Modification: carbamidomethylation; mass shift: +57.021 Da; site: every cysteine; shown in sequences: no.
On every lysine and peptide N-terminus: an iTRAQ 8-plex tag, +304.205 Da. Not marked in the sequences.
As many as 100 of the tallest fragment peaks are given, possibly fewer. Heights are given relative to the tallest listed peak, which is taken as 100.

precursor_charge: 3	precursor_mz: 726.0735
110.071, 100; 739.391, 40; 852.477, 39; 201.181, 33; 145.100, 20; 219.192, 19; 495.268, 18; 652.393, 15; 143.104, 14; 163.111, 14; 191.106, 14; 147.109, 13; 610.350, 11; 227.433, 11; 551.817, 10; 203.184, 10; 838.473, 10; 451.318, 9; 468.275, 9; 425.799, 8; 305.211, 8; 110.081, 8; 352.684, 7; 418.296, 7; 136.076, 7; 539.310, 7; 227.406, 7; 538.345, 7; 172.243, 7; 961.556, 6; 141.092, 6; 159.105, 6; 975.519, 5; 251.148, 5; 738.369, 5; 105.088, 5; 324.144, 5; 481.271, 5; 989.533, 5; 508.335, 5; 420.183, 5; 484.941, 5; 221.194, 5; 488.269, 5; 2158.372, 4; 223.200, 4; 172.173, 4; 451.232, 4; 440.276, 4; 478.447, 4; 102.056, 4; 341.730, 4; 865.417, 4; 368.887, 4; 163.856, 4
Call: YAAELHLVHWNSK - 0.99
Modifications: only the fixed ones; Elemental formula: C87[13C]14H154N26[15N]2O25; Backbone bonds with an ion: 12 of 12; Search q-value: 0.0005; Order taken from the database: none
Matched peaks: 451.318 y1 +K | 538.345 y2 +S | 652.393 y3 +N | 838.473 y4 +W | 488.269 y5^2 +H | 468.275 b1 +Y | 539.310 b2 +A | 610.350 b3 +A | 739.391 b4 +E | 852.477 b5 +L | 989.533 b6 +H | 495.268 b6^2 | 551.817 b7^2 +L | 440.276 a1 | 251.148 int(LH) | 324.144 int(HW) | 451.232 int(AELH) | 102.056 imm E | 110.071 imm H | 136.076 imm Y | 305.211 cleaved tag

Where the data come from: Derived from Capra hircus. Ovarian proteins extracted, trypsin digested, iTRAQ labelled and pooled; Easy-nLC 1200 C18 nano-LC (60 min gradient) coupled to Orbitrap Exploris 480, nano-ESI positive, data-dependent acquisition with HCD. Experimental condition: strain: Anhui white goat; material: ovary; itraq mix: prepubertal and pubertal ovaries. The sample was digested using trypsin.